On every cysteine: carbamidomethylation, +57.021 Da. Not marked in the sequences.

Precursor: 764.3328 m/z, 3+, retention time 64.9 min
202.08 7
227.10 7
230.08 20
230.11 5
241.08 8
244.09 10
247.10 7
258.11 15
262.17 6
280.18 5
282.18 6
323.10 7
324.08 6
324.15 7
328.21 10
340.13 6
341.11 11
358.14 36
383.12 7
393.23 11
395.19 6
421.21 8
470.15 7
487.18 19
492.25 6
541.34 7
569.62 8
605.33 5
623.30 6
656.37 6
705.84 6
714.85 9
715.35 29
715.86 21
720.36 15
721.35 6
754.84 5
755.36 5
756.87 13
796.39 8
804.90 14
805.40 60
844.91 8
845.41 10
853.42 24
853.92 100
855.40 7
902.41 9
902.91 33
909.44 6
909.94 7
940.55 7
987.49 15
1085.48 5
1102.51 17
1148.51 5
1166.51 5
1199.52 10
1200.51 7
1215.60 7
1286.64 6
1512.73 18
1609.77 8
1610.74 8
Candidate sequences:
* NDQEPPPEALDFS(+79.97)DDEK(+4.03)EK(+4.03) (99%)
Molecular formula: C93H132[2H]8N23O42P
Share of listed intensity explained: 62%
Cleavages seen: 7 of 18
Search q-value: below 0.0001
Source protein: H/ACA ribonucleoprotein complex non-core subunit NAF1 (NAF1, Q96HR8)
Protein positions: 303-321
Order not fixed by the main ion series: N1-D2, P5-D11, F12-D14, E16-K17, E18-K19
Labelled peaks: {"a2": 202.08, "internal EP": 227.10, "b2": 230.08, "internal QE-CO": 230.11, "internal DQ": 244.09, "internal QE": 258.11, "y2-H2O": 262.17, "y2": 280.18, "internal EPP": 324.15, "b3-H2O": 340.13, "b3-NH3": 341.11, "b3": 358.14, "internal PPEA": 395.19, "internal EPPP": 421.21, "b4-NH3": 470.15, "b4": 487.18, "internal PPPEA": 492.25, "y4": 541.34, "internal PPPEAL": 605.33, "internal PPEALD": 623.30, "y5": 656.37, "y13-H3PO4^2": 756.87, "y14-H3PO4^2": 805.40, "y15-H3PO4^2": 853.92, "y15^2": 902.91, "y8-H3PO4": 987.49, "y8": 1085.48, "y9-H3PO4": 1102.51, "y10-H3PO4": 1215.60, "y11-H3PO4": 1286.64, "y13-H3PO4": 1512.73, "y14-H3PO4": 1609.77}

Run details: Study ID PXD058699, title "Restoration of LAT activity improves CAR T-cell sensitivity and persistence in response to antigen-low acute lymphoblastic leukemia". Origin (species): Homo sapiens. Sample details: strain: Jurkat (CD22BBz CAR clone) co-incubated with NALM6; material: cells; time: 15 min co-incubation; extract: phosphopeptides (TiO2 and Fe-NTA enrichment); fraction: high pH fraction 5. Cleaved with trypsin. Fragmentation was carried out by HCD, with Q Exactive HF-X as the instrument.